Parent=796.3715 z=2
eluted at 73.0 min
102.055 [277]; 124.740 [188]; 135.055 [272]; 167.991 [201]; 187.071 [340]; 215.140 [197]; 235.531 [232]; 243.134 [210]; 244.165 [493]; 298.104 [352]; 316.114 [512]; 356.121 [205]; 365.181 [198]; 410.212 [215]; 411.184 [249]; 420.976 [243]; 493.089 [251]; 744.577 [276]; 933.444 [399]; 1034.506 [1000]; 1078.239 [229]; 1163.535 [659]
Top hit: EGELETTDEATTAPK
Posterior probability: 90%
PTMs: none
Elemental formula: C65H106N16O30
Error: +1.5 ppm
Explained intensity: 65%
Backbone bonds with an ion: 6 of 14
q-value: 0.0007
Source protein: AIG1-type G domain-containing protein (LOC112288770, A0A2K1JVD6)
Species: Physcomitrium patens
Residues the ladder does not order: E1-G2, T7-A13, P14-K15
Peak labels: {"a1": 102.055, "b2": 187.071, "int. EL-CO": 215.140, "int. EL": 243.134, "y2": 244.165, "b3-H2O": 298.104, "b3": 316.114, "b4-H2O": 411.184, "y9": 933.444, "y10": 1034.506, "y11": 1163.535}

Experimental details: Species: Physcomitrium patens. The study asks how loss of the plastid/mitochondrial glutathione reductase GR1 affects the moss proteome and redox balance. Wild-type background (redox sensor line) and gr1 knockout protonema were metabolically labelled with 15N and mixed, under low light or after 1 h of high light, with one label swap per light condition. Sample details: material: protonema; treatment: high light; time: 1 h; mixed genotypes: wild type background (plastid roGFP2 sensor line) and gr1 knockout. Enzyme: trypsin. Fragment spectra were generated by HCD and measured on Q Exactive.